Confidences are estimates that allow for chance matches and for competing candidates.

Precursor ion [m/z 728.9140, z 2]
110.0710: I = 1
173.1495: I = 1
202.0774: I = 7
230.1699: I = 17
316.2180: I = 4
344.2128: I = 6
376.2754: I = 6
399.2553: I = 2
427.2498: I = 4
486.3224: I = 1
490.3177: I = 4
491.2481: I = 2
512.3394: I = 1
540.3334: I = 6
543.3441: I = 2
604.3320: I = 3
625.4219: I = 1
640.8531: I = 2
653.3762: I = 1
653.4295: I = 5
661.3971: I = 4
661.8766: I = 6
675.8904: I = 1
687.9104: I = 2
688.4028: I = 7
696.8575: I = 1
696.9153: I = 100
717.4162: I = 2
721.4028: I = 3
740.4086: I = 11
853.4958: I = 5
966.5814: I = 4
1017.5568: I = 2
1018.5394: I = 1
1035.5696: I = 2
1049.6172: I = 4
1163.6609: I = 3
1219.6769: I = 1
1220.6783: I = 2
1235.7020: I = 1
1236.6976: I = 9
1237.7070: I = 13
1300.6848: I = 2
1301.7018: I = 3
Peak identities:
230.1699 tag ion
316.2180 a1
344.2128 b1
376.2754 y1
427.2498 y5²⁺
490.3177 y2
491.2481 b2
540.3334 b3-CH4SO
604.3320 b3
653.3762 y3
696.9153 parent-CH4SO²⁺
717.4162 b4
740.4086 y4
853.4958 y5
966.5814 y6
1017.5568 b7-CH4SO
1049.6172 y7-CH4SO
Best match: (tmt)-NM(ox)LISYNK(tmt)
Estimated probability: 99%
Other contenders: none
Modified residues: a TMT 6/10/11-plex tag on the N-terminus, oxidation on M2 and a TMT 6/10/11-plex tag on K8
Monoisotopic mass: 1455.8161 Da
Bonds covered: 7 of 7
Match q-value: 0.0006

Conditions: The biological material was derived from Chryseobacterium sp. P567. Conditions of this sample: strain: WX1; material: cells; time: 24 h; medium: doxycycline degradation medium. Peptides were produced with trypsin as the protease. The measurements used Orbitrap Exploris 480 as the mass spectrometer and HCD for fragmentation.